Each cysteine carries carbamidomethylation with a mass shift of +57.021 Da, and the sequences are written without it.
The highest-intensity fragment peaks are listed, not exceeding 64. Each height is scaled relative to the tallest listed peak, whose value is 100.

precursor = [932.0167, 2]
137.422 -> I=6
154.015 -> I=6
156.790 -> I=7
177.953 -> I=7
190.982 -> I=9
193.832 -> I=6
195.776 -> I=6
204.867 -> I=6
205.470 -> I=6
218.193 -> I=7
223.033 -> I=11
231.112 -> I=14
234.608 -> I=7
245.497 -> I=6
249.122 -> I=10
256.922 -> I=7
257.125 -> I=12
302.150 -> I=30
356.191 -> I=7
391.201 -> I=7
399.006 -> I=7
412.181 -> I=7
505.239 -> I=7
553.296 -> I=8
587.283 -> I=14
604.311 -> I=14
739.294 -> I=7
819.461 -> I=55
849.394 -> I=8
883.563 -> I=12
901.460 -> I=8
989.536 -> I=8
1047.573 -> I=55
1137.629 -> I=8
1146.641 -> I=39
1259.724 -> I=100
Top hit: FTAANVLVDLPFSEIVK
Confidence in the match: strong
Formula: C88H139N19O25
Theoretical neutral mass: 1862.0190 Da
Intensity explained: 68%
Species: Nitrososphaera viennensis
Assigned peaks:
137.422 -> I=6 (?)
154.015 -> I=6 (?)
156.790 -> I=7 (?)
177.953 -> I=7 (?)
190.982 -> I=9 (?)
193.832 -> I=6 (?)
195.776 -> I=6 (?)
204.867 -> I=6 (?)
205.470 -> I=6 (?)
218.193 -> I=7 (?)
223.033 -> I=11 (?)
231.112 -> I=14 (b2-H2O+)
234.608 -> I=7 (?)
245.497 -> I=6 (?)
249.122 -> I=10 (b2+)
256.922 -> I=7 (?)
257.125 -> I=12 (internal-AAN)
302.150 -> I=30 (b3-H2O+)
356.191 -> I=7 (internal-AANV)
391.201 -> I=7 (b4+)
399.006 -> I=7 (?)
412.181 -> I=7 (?)
505.239 -> I=7 (b5+)
553.296 -> I=8 (?)
587.283 -> I=14 (b6-NH3+)
604.311 -> I=14 (b6+)
739.294 -> I=7 (?)
819.461 -> I=55 (y7+)
849.394 -> I=8 (?)
883.563 -> I=12 (?)
901.460 -> I=8 (?)
989.536 -> I=8 (?)
1047.573 -> I=55 (y9+)
1137.629 -> I=8 (?)
1146.641 -> I=39 (y10+)
1259.724 -> I=100 (y11+)

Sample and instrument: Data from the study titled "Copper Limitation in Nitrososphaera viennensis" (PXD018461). The sample was prepared from Nitrososphaera viennensis EN76. Recorded for this sample: strain: EN76; material: cells; treatment: copper limitation (TETA chelator); time: 13 days; extract: TRIzol protein extract. Protease for the digest: trypsin. Acquisition was done on Q Exactive Plus. Fragments with a clear isotope pattern were recalculated as singly charged ions.